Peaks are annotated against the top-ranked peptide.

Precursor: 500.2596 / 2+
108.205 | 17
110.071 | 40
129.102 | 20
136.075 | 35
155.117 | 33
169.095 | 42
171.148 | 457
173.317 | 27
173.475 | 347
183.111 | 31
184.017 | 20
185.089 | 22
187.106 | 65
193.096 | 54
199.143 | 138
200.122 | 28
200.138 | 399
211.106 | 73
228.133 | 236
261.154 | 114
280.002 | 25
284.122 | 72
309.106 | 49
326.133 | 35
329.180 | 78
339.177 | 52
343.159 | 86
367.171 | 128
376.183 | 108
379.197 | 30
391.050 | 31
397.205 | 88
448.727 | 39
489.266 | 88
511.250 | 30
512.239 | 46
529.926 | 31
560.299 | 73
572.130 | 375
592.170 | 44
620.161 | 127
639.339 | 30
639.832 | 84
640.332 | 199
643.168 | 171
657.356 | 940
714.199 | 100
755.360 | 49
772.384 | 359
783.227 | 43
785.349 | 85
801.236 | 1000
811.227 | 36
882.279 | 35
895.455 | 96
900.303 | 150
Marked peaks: {"y2 +NK": 261.154, "y3 +D": 376.183, "y4 +I": 489.266, "y5 +A": 560.299, "y6 +P": 657.356, "y6++": 329.180, "y7 +D": 772.384, "b2 +NL": 228.133, "b3 +D": 343.159, "b5 +PA": 511.250, "y1-H2O": 129.102, "y6-H2O": 639.339, "y6-NH3": 640.332, "y7-NH3": 755.360, "b2-NH3": 211.106, "b3-NH3": 326.133, "a2": 200.138, "int. PA": 169.095, "int. DPA": 284.122, "int. LDPA": 397.205}
Leading candidate: NLDPAIDNK (prob. 0.99)
Mods: none | Molecular formula: C42H70N12O16 | Monoisotopic mass: 998.5033 Da | Precursor mass error: +1.4 ppm | Explained intensity: 43% | Bonds covered: 6 of 8 | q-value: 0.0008 | Precursor neutral mass: 998.505 Da | Order taken from the database: N1-L2, N8-K9

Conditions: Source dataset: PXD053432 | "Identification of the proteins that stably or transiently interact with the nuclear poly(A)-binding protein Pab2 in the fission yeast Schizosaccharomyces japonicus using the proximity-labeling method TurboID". The sample analysed here came from Schizosaccharomyces japonicus. The enzyme used for digestion was trypsin. Fragmentation by HCD; spectra measured on Orbitrap Fusion.